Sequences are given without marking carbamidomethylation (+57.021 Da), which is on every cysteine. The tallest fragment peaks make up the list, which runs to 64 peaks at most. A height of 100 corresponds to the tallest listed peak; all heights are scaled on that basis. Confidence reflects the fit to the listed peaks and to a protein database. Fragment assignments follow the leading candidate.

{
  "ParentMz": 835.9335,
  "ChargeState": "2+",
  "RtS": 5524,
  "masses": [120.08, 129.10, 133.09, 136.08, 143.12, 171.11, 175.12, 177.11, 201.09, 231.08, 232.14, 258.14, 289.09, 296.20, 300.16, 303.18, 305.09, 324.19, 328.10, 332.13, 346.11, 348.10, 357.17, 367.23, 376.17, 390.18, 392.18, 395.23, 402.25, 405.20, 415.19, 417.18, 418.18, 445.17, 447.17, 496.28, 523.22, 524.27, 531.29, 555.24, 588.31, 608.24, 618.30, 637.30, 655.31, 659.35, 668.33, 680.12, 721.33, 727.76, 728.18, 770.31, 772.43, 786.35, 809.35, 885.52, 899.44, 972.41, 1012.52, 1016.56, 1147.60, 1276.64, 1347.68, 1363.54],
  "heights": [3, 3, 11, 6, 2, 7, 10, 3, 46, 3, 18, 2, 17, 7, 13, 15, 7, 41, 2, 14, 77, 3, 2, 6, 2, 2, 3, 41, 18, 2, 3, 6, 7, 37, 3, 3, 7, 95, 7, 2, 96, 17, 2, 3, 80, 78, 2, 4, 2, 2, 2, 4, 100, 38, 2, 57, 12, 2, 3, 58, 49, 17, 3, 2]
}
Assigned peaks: 175.12: y1+; 232.14: y2+; 303.18: y3+; 402.25: y4+; 531.29: y5+; 588.31: y6+; 659.35: y7+; 772.43: y8+; 885.52: y9+; 1016.56: y10+; 1147.60: y11+; 1276.64: y12+; 1347.68: y13+; 324.19: b3+; 395.23: b4+; 524.27: b5+; 655.31: b6+; 786.35: b7+; 899.44: b8+; 1012.52: b9+; 637.30: b6-H2O+; 296.20: a3+; 367.23: a4+; 496.28: a5+; 143.12: VA-CO internal; 171.11: VA internal; 201.09: AE internal; 300.16: VAE internal; 332.13: AEM internal; 357.17: AGEV internal; 376.17: MMI internal
Sequence: [Gln->pyro-Glu]-QLVAEMMILAGEVAGR (confidence 99%)
Elemental formula: C72H123N19O22S2
Intensity explained: 79%
Backbone bonds with an ion: 13 of 15
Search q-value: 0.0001
Source protein: Uncharacterized ribonuclease sll1290 (sll1290, P73177)
Residues: 452-467
Observed mass: 1669.852 Da
Order taken from the database: Q1-V3

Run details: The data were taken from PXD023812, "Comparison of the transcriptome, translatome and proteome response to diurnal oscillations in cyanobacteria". Species: Synechocystis sp. PCC 6803 substr. GT-I. The sample: strain: PCC 6803 substrain GT-I; material: cells; medium: BG-11; setting: turbidostat photobioreactor, artificial day-night light regime, 7% CO2. Protease for the digest: trypsin. Mass spectrometer: Q Exactive HF. Fragmentation method: HCD.